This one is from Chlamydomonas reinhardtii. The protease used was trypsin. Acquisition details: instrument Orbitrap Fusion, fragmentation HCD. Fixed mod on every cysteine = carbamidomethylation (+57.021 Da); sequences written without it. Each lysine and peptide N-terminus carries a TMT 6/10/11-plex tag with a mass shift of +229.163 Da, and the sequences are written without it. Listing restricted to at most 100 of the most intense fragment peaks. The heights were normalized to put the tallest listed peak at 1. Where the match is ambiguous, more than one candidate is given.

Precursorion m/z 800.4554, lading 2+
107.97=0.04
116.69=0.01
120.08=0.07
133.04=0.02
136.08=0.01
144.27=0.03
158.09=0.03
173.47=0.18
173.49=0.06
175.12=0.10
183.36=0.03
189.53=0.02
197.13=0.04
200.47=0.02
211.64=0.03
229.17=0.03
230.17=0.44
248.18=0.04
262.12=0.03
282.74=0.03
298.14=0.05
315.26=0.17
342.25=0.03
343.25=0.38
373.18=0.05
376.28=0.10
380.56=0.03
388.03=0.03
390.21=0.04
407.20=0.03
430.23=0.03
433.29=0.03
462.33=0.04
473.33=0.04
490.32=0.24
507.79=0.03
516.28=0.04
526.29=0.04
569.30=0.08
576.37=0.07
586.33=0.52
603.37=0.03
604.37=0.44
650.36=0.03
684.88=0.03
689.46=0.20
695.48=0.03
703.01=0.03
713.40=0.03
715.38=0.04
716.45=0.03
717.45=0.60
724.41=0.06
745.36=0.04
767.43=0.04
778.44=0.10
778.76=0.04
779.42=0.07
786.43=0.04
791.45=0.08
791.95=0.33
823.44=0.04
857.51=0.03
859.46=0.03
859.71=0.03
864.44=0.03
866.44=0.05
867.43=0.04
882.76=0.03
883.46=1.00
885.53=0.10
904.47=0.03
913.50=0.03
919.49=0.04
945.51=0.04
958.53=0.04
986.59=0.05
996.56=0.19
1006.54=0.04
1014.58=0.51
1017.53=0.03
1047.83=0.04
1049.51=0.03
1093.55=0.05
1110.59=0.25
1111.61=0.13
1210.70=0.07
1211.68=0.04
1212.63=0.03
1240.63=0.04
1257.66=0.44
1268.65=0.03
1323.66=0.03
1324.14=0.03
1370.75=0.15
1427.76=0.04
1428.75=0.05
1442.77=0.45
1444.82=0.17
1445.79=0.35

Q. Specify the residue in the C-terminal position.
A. It is arginine (R).

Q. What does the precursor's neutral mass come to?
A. It comes to 1598.896 Da, via (m/z − 1.00728) × 2.

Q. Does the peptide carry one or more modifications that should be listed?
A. No.

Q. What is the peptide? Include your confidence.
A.
1. LFNLPAEPVTGGR (very strong)

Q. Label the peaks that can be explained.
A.
175.12,y1
390.21,y4
586.33,y6
715.38,y7
883.46,y9
996.56,y10
1110.59,y11
1257.66,y12
343.25,b1
490.32,b2
604.37,b3
717.45,b4
885.53,b6
1014.58,b7
1210.70,b9
158.09,y1-NH3
373.18,y4-NH3
569.30,y6-NH3
866.44,y9-NH3
1093.55,y11-NH3
1240.63,y12-NH3
315.26,a1
462.33,a2
576.37,a3
689.46,a4
986.59,a7
791.45,p-H2O^2+
791.95,p-NH3^2+
197.13,int(PV)
262.12,int(FN)
298.14,int(PAE)
120.08,immonium F
230.17,cleaved tag

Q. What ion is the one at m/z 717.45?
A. The peak at m/z 717.45 comes from b4, that is, the first 4 residues (LFNL), charge 1+.

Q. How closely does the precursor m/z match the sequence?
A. -1.3 ppm, based on a calculated m/z of 800.4564.

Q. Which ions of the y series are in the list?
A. y1, y4, y6, y7, y9, y10, y11 and y12.